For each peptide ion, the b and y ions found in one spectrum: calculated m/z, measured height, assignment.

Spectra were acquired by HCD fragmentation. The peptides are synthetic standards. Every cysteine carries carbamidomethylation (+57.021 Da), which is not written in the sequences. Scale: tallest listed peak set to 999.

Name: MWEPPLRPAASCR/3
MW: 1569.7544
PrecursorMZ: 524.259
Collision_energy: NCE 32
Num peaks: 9
175.119 30 y1
318.127 100 b2
447.170 20 b3
514.277 80 y9++
562.803 999 y10++
618.813 60 b11++
627.325 270 y11++
661.309 40 y6
720.364 210 y12++

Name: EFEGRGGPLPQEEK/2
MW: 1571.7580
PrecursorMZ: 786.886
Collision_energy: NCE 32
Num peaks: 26
147.113 120 y1
276.155 170 y2
277.118 20 b2
405.198 130 y3
520.762 20 b10++
533.257 30 y4
584.309 140 y11++
619.283 50 b5
630.309 699 y5
648.831 70 y12++
649.312 60 b12++
676.305 10 b6
713.833 10 b13++
722.365 110 y13++
733.326 60 b7
830.379 20 b8
840.446 30 y7
897.468 80 y8
943.463 999 b9
954.489 70 y9
1040.516 30 b10
1167.612 50 y11
1168.575 150 b11
1296.654 10 y12
1297.617 170 b12
1426.660 90 b13

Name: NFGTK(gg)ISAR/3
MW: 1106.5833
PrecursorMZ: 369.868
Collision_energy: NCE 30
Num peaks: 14
175.119 270 y1
246.156 150 y2
262.119 80 b2
319.140 40 b3
333.188 999 y3
344.709 40 y5++
395.233 50 y6++
420.188 10 b4
423.743 20 y7++
446.272 579 y4
497.277 20 y8++
688.410 80 y5
789.458 30 y6
846.479 30 y7

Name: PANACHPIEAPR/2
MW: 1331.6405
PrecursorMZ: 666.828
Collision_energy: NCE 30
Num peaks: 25
169.097 80 b2
175.119 40 y1
272.172 70 y2
283.140 240 b3
343.209 250 y3
354.177 140 b4
410.227 40 y7++
472.251 70 y4
490.243 40 y8++
514.208 110 b5
525.761 70 y9++
582.783 310 y10++
585.336 40 y5
618.301 270 y11++
651.267 320 b6
682.388 999 y6
748.320 20 b7
819.447 420 y7
861.404 50 b8
979.478 270 y8
990.446 110 b9
1050.515 180 y9
1061.483 60 b10
1164.558 100 y10
1235.595 30 y11

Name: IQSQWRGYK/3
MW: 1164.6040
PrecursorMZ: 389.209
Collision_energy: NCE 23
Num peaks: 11
147.113 40 y1
242.150 80 b2
355.193 10 y5++
367.198 10 y3
419.222 30 y6++
462.738 999 y7++
523.299 20 y4
526.767 699 y8++
709.378 70 y5
837.437 20 y6
924.469 10 y7

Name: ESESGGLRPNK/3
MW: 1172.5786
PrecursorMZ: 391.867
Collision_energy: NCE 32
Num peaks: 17
147.113 220 y1
179.608 10 y3++
217.082 240 b2
257.658 20 y4++
261.156 70 y2
314.200 40 y5++
342.711 200 y6++
358.208 290 y3
371.222 879 y7++
414.738 999 y8++
479.259 140 y9++
514.310 240 y4
522.775 60 y10++
627.394 120 y5
684.415 240 y6
741.437 390 y7
828.469 270 y8

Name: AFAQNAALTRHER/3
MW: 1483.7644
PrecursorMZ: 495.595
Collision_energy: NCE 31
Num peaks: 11
175.119 50 y1
219.113 140 b2
290.150 20 b3
406.230 10 y6++
441.220 10 y3
441.749 30 y7++
477.267 60 y8++
534.289 230 y9++
598.318 290 y10++
633.837 999 y11++
707.371 70 y12++

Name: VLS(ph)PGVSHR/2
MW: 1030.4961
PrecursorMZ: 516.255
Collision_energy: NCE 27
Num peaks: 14
175.119 100 y1
213.160 180 b2
278.154 20 y5++
312.178 50 y2
326.680 310 y6++
380.158 390 b3
399.210 170 y3
410.179 260 y7++
466.721 90 y8++
498.278 190 y4
555.300 210 y5
652.353 999 y6
819.351 240 y7
932.435 20 y8

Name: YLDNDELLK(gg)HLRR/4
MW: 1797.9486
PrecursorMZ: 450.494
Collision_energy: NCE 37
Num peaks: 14
175.119 559 y1
277.155 200 b2
291.185 140 y4++
392.182 120 b3
412.254 450 y5++
468.796 999 y6++
506.225 60 b4
525.338 959 y7++
581.363 350 y4
589.859 559 y8++
621.251 100 b5
647.373 410 y9++
704.394 350 y10++
761.908 440 y11++

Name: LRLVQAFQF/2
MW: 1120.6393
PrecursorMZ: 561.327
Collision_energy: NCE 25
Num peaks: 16
166.086 280 y1
270.192 30 b2
294.145 300 y2
305.705 30 b5++
341.224 200 b6++
383.277 10 b3
414.758 270 b7++
441.213 70 y3
478.787 190 b8++
482.345 160 b4
512.250 30 y4
610.404 330 b5
640.309 40 y5
681.441 809 b6
828.509 999 b7
956.568 350 b8

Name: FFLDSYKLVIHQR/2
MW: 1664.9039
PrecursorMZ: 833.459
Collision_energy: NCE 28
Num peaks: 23
175.119 340 y1
295.144 629 b2
303.178 200 y2
440.236 539 y3
523.255 210 b4
553.320 539 y4
572.335 689 y9++
629.849 270 y10++
652.389 549 y5
686.391 999 y11++
759.925 300 y12++
765.473 809 y6
773.350 180 b6
893.568 839 y7
1014.529 190 b8
1056.631 340 y8
1113.598 280 b9
1143.663 430 y9
1226.682 160 b10
1258.690 460 y10
1363.741 220 b11
1371.774 250 y11
1491.799 120 b12